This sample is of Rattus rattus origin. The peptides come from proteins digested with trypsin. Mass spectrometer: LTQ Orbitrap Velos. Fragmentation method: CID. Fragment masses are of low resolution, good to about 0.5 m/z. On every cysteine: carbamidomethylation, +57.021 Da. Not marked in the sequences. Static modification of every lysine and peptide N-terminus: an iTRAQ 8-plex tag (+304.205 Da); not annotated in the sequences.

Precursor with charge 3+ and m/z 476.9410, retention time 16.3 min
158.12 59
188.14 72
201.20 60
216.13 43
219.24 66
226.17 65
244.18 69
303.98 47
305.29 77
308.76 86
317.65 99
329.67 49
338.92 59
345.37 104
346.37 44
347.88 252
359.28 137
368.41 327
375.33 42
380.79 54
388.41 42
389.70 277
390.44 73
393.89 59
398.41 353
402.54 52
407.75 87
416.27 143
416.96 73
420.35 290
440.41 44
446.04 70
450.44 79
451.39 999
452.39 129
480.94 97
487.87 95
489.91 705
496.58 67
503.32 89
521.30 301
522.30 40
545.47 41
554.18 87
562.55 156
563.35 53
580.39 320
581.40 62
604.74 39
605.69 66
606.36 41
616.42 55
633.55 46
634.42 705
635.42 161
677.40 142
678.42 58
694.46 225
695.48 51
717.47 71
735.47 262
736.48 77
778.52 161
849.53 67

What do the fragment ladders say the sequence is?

With m/z 476.9410 and charge 3+, the precursor has a neutral mass of 1427.801 Da.

Stepping through the y ions from the C-terminus, beginning from water plus a proton (19.018):
y1 451.39: +432.37 = K(+304.21)
y2 580.39: +129.00 = E
y3 694.46: +114.07 = N
From the end of the y ladder to the whole peptide (MH+): 734.35 = a gap, left open

b ions read from the N-terminal end; the starting point is a proton (1.007):
b1 420.35: +419.34 = D with the terminal +304.21
b2 521.30: +100.95 = T
b3 634.42: +113.12 = L/I
b4 735.47: +101.05 = T
b5 849.53: +114.06 = N
End of the b ladder to MH+ - H2O: 561.27 = tentatively E + K(+304.21), order unknown

Answer: the peptide is DTLTNEK, with calculated mass 1427.808 Da. The masses do not tell L from I, so that choice is not read from the ladders.

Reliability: 0.99
Identified fragments:
y1++: 226.17
y3++: 347.88
b4-H2O++: 359.28
b4++: 368.41
y4++: 398.41
b5-H2O++: 416.27
b1: 420.35
y1: 451.39
y1 iso1: 452.39
b6-H2O++: 480.94
b6++: 489.91
b2-H2O: 503.32
b2: 521.30
b2 iso1: 522.30
y2: 580.39
y2 iso1: 581.40
a3: 606.36
b3-H2O: 616.42
b3: 634.42
b3 iso1: 635.42
y3-NH3: 677.40
y3-NH3 iso1: 678.42
y3: 694.46
y3 iso1: 695.48
b4-H2O: 717.47
b4: 735.47
b4 iso1: 736.48
y4-NH3: 778.52
b5: 849.53